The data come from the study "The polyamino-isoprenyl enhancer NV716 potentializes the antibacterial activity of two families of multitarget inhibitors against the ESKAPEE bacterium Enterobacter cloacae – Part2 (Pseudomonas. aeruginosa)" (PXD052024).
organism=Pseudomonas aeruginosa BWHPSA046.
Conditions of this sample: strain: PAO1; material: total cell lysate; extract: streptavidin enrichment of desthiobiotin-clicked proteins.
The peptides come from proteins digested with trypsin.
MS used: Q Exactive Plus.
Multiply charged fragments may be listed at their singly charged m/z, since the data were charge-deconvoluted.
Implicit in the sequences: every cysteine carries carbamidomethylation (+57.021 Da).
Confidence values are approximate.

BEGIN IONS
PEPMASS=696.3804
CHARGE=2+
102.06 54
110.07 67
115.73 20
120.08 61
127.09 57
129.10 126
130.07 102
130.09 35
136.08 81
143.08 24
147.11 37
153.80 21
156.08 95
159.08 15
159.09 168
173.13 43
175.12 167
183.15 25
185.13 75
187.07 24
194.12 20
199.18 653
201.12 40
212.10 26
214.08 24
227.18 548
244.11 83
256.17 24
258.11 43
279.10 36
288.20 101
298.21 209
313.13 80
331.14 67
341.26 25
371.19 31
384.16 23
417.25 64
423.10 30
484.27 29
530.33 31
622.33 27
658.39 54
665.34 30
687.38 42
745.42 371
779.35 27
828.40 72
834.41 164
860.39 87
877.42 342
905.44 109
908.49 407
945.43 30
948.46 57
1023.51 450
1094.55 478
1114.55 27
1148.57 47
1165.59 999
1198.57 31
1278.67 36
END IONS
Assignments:
- E immonium, 102.06
- Y immonium, 136.08
- internal AA, 143.08
- y1, 175.12
- internal LA, 185.13
- internal AD, 187.07
- a2, 199.18
- b2, 227.18
- internal LAA, 256.17
- internal AAD, 258.11
- internal DY, 279.10
- y2, 288.20
- b3, 298.21
- internal QIE, 371.19
- y3, 417.25
- b5, 484.27
- y4, 530.33
- y5, 658.39
- precursor-H2O 2+, 687.38
- y6, 745.42
- y7, 908.49
- y8, 1023.51
- y9, 1094.55
- y10-NH3, 1148.57
- y10, 1165.59
- y11, 1278.67
Top candidate: LLAADYSQIELR
Estimated confidence: very high
Molecular formula: C62H102N16O20
Theoretical neutral mass: 1390.7456 Da
Matched intensity: 69%
From protein: DNA polymerase I (polA, Q9HT80)
Residues: 686-697
Order not shown by the fragments: none